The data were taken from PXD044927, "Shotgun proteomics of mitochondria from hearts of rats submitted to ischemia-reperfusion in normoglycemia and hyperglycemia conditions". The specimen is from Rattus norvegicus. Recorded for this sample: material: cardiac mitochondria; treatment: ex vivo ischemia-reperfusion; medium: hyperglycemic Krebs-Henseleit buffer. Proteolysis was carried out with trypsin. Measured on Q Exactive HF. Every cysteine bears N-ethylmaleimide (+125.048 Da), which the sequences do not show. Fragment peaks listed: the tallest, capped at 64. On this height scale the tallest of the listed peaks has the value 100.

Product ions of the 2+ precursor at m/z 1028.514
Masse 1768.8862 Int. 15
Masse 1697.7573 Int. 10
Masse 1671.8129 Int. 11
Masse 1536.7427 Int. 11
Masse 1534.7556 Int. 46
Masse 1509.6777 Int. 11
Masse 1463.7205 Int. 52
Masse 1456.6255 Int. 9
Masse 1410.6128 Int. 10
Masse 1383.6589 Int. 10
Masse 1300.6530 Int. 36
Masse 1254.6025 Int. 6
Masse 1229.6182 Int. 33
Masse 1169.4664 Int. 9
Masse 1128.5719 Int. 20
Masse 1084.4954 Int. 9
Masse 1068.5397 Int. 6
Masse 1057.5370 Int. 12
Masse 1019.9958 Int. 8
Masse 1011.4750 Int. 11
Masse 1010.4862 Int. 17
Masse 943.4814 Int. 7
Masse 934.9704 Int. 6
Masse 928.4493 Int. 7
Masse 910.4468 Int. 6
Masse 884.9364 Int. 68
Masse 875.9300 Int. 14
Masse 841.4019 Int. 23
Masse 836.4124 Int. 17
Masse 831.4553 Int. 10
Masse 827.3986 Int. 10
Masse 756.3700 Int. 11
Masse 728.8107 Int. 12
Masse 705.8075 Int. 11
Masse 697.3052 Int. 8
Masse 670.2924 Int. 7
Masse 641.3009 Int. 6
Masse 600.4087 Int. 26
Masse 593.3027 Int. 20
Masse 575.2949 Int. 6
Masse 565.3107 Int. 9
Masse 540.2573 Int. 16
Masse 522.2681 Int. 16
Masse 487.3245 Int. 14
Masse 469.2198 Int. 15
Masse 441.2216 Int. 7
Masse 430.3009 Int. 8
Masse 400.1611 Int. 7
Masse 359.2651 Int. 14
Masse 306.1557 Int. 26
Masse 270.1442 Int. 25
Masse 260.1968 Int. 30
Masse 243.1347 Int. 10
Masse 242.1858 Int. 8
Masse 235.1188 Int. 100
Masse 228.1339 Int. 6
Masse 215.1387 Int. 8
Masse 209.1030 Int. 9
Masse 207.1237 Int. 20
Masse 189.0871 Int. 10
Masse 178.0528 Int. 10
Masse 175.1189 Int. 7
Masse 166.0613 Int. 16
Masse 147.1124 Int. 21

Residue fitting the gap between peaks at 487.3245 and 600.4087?
Here the gap is 113.0842, a match for leucine or isoleucine (L/I) with its residue mass of 113.0841.

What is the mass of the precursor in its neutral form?
It comes to 2055.013 Da, via (m/z − 1.00728) × 2.

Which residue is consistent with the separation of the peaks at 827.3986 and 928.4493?
The observed gap, 101.0507, agrees with the residue mass of threonine (T), 101.0477.

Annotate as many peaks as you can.
y1 147.1124
y2 260.1968
y3 359.2651
y4 430.3009
y5 487.3245
y6 600.4087
y8 943.4814
y9 1057.5370
y10 1128.5719
y11 1229.6182
y12 1300.6530
y13 1463.7205
y14 1534.7556
y15 1671.8129
y15^2 836.4124
y16 1768.8862
y16^2 884.9364
b2 189.0871
b5 522.2681
b6 593.3027
b7 756.3700
b8 827.3986
b9 928.4493
b13 1456.6255
b13^2 728.8107
b16 1697.7573
y2-H2O 242.1858
y16-H2O^2 875.9300
b3-H2O 270.1442
b6-H2O 575.2949
b9-H2O 910.4468
a6 565.3107
prec-NH3^2 1019.9958
int PH-CO 207.1237
int HA 209.1030
int GAV 228.1339
int PH 235.1188
int PHA 306.1557
int PHAY 469.2198
int PHAYA 540.2573
int PHAYAT 641.3009

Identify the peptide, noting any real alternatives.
{"STVPHAYATANCDLGAVLK": "99%"}

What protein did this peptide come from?
Ac1164 (Pdhx, Q7TQ85), residues 283 to 301; number of other genes with the same peptide: 1.